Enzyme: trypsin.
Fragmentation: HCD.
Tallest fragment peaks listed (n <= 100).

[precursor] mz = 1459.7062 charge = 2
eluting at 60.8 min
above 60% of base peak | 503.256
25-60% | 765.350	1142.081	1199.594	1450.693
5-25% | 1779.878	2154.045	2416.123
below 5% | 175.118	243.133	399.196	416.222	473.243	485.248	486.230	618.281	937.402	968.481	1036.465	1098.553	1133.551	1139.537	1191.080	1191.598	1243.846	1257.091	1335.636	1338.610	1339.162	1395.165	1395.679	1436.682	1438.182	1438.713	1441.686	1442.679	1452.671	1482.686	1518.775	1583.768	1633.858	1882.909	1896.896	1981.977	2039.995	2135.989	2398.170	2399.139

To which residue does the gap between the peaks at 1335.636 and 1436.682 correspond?
Subtraction gives 101.046, which matches the residue mass of threonine (T) (101.048).

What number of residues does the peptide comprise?
Number of residues: 25.

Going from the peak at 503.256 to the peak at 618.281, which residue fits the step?
Gap 115.025: aspartate (D), residue mass 115.027.

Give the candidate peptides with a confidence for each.
EIYDDSFIRPVTFWIVGDFDSPSGR
Certainty: high, 99%

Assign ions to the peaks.
175.118 → y1
416.222 → y4
503.256 → y5
618.281 → y6
765.350 → y7
937.402 → y9
1036.465 → y10
1482.686 → y13
1779.878 → y16
968.481 → y17²⁺
1098.553 → y19²⁺
1142.081 → y20²⁺
2398.170 → y21
1199.594 → y21²⁺
1257.091 → y22²⁺
1338.610 → y23²⁺
1395.165 → y24²⁺
243.133 → b2
1139.537 → b9
1335.636 → b11
1436.682 → b12
1583.768 → b13
1882.909 → b15
1981.977 → b16
2154.045 → b18
2416.123 → b20
399.196 → y4-NH3
485.248 → y5-H2O
486.230 → y5-NH3
1133.551 → y20-NH3²⁺
1191.080 → y21-NH3²⁺
2399.139 → b20-NH3
1450.693 → p-H2O²⁺

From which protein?
UDP-glucose:glycoprotein glucosyltransferase 1 (UGGT1, Q9NYU2), residues 751 to 775.

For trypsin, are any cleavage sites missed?
Zero.